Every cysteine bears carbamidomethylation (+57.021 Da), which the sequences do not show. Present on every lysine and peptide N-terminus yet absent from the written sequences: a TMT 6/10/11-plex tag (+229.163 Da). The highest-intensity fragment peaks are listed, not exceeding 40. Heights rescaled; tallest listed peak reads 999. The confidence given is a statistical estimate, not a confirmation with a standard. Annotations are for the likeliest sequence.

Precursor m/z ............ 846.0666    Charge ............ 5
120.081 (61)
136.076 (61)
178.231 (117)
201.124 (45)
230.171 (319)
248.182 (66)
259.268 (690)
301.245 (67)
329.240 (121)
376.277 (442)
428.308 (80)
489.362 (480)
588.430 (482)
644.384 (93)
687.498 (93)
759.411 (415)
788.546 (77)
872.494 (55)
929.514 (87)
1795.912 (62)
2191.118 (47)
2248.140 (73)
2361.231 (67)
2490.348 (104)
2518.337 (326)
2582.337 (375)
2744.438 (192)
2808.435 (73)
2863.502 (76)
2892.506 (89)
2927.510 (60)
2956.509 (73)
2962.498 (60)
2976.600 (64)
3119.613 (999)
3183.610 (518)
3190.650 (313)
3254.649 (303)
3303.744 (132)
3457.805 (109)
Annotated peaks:
- y1 +K, 376.277
- y2 +L, 489.362
- y3 +V, 588.430
- y4 +V, 687.498
- y5 +T, 788.546
- b1 +V, 329.240
- b2 +V, 428.308
- b4 +TD, 644.384
- b5 +D, 759.411
- b6 +I, 872.494
- b7 +G, 929.514
- b14, 1795.912
- b19, 2582.337
- b21 +PE, 2808.435
- b24 +FID, 3183.610
- b25 +A, 3254.649
- b19-CH4SO, 2518.337
- b21-CH4SO, 2744.438
- b24-CH4SO, 3119.613
- b25-CH4SO, 3190.650
- b26-CH4SO, 3303.744
- a1, 301.245
- int(VT), 201.124
- imm. F, 120.081
- imm. Y, 136.076
- whole tag, 230.171
Putative IDs:
- VVTDDIGASYYRPEM[+15.9949]PNAKPEFIDALATVVLK | 99%
Calculated monoisotopic mass: 4225.2953 Da | Explained intensity: 79% | Cleavages seen: 16 of 31 | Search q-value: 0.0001 | From protein: Coproporphyrin III ferrochelatase (cpfC, P32396) | Location: 275-306 | Protein's organism: Bacillus subtilis | Precursor neutral mass: 4225.297 Da

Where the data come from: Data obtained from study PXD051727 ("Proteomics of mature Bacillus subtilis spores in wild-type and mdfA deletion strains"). The sample was sourced from Bacillus subtilis PY79. Protein digestion was performed with trypsin. These spectra were measured on Orbitrap Fusion.